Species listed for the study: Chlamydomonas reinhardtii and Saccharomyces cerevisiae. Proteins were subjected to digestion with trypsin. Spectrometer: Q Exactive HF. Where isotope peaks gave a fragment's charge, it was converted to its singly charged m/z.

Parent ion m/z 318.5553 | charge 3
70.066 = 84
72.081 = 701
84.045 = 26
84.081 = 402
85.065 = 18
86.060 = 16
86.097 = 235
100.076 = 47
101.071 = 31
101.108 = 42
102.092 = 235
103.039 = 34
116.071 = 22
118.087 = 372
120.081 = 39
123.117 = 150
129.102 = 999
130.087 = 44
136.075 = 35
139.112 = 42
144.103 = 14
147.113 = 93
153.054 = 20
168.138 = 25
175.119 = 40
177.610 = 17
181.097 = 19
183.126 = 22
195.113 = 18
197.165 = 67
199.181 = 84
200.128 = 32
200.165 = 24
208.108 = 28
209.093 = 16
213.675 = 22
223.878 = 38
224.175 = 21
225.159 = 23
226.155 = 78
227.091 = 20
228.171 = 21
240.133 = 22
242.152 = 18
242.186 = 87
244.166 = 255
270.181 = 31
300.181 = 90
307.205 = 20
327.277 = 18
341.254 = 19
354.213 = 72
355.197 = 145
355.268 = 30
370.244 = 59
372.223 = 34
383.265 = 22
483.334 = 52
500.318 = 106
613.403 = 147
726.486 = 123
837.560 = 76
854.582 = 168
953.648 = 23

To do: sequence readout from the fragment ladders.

Precursor m/z = 318.5553, charge = 3+, neutral mass = 952.644 Da.

y fragments, read from the C-terminus, starting with one water and one proton (19.018):
y1 147.113: +128.095 = K
y2 244.166: +97.053 = P
y3 372.223: +128.057 = Q
y4 500.318: +128.095 = K
y5 613.403: +113.085 = L/I
y6 726.486: +113.083 = L/I
y7 854.582: +128.096 = K
What remains between the final y ion and the whole peptide (MH+)? 99.07 = V

Take a proton (1.007) as the start and read the b series from the N-terminus:
b2 228.171: +227.164 = maybe K + V; order not shown
b3 341.254: +113.083 = L/I

The match is VKLLKQPK (calculated mass 952.643 Da). Telling L from I takes more than these masses.

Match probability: 99%
Ion assignments: 70.066 [imm(P)]; 72.081 [imm(V)]; 84.045 [imm(Q-NH3)]; 84.081 [imm(K-NH3)]; 86.097 [imm(L/I)]; 101.071 [imm(Q)]; 101.108 [imm(K)]; 129.102 [y1-H2O+]; 130.087 [y1-NH3+]; 147.113 [y1+]; 226.155 [y2-H2O+]; 228.171 [b2+]; 242.152 [y4-NH3++]; 244.166 [y2+]; 307.205 [y5++]; 341.254 [b3+]; 354.213 [y3-H2O+]; 355.197 [y3-NH3+]; 355.268 [internal-KLL]; 370.244 [internal-LKQ]; 372.223 [y3+]; 500.318 [y4+]; 613.403 [y5+]; 726.486 [y6+]; 837.560 [y7-NH3+]; 854.582 [y7+]; 953.648 [parent+]